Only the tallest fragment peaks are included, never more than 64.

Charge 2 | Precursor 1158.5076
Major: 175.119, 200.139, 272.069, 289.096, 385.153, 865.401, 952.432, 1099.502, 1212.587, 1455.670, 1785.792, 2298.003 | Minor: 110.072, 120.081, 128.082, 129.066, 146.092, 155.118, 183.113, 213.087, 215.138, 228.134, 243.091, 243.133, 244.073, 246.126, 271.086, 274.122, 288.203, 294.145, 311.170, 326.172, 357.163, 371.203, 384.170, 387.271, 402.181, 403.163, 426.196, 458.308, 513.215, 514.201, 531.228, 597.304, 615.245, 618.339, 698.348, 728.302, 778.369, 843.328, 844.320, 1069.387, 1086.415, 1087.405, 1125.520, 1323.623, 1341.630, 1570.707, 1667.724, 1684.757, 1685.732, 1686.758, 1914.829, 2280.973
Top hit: QC[Carbamidomethyl]LETNDNEIFSSC[Carbamidomethyl]C[Carbamidomethyl]AVLR
Assignment confidence: near certain, 99%
Elemental formula: C93H150N28O35S3 | Monoisotopic mass: 2314.9981 Da | Mass error: +1.1 ppm | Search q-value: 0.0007 | Neutral mass: 2315.001 Da | Stretches of unproven order: Q1-C2, T5-N6
Fragment ions: Imm-F (120.081), y1 (175.119), internal LE-CO (215.138), internal LE (243.133), internal C[Carbamidomethyl]L-CO (246.126), b2-H2O (271.086), b2-NH3 (272.069), internal C[Carbamidomethyl]L (274.122), y2 (288.203), b2 (289.096), b3-H2O (384.170), b3-NH3 (385.153), y3 (387.271), b3 (402.181), internal C[Carbamidomethyl]LE (403.163), y4 (458.308), b4-H2O (513.215), b4-NH3 (514.201), b4 (531.228), b5-NH3 (615.245), y5 (618.339), b6-H2O (728.302), y6 (778.369), b7-H2O (843.328), b7-NH3 (844.320), y7 (865.401), y8 (952.432), b9-H2O (1086.415), b9-NH3 (1087.405), y9 (1099.502), y10 (1212.587), y11-H2O (1323.623), y11 (1341.630), y12 (1455.670), y13 (1570.707), y14-NH3 (1667.724), y15 (1785.792), y16 (1914.829)

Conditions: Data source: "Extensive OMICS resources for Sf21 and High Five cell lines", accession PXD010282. Organisms in this study: Spodoptera frugiperda and Trichoplusia ni. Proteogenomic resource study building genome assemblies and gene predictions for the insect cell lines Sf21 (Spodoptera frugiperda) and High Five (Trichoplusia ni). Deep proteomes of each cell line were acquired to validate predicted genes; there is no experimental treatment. Sample details: strain: Sf21; material: cells; extract: tryptic peptides, high pH reversed-phase prefractionated; method: MaxQuant Andromeda peak list, HCD FTMS. The enzyme used for digestion was trypsin. The software merged each recognised isotope cluster into one peak at charge 1.